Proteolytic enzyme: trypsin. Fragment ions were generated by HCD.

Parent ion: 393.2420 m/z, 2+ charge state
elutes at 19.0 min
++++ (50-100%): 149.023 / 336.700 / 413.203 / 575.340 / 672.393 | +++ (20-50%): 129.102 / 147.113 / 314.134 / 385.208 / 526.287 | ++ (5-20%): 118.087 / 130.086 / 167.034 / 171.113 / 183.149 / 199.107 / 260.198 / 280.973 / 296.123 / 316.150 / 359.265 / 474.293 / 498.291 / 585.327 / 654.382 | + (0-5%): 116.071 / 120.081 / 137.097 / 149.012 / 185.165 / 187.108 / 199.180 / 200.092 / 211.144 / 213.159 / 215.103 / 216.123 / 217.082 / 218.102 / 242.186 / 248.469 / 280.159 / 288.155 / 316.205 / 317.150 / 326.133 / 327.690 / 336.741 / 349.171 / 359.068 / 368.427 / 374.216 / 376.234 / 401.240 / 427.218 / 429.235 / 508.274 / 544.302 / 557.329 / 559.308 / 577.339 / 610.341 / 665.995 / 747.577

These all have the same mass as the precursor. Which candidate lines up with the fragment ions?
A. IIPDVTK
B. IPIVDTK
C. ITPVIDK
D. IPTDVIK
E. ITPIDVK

D, sequence IPTDVIK. Ion matches (b and y): 5 for A, 5 for B, 4 for C, 10 for D and 4 for E.

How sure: 0.99
Peaks accounted for: 147.113 y1; 260.198 y2; 359.265 y3; 474.293 y4; 575.340 y5; 672.393 y6; 336.700 y6++; 211.144 b2; 427.218 b4; 526.287 b5; 129.102 y1-H2O; 130.086 y1-NH3; 242.186 y2-H2O; 557.329 y5-H2O; 654.382 y6-H2O; 508.274 b5-H2O; 183.149 a2; 498.291 a5; 171.113 internal PT-CO; 185.165 internal VI-CO; 187.108 internal DV-CO; 199.107 internal PT; 213.159 internal VI; 215.103 internal DV; 217.082 internal TD; 296.123 internal PTD-H2O; 314.134 internal PTD; 316.150 internal TDV; 413.203 internal PTDV; 429.235 internal TDVI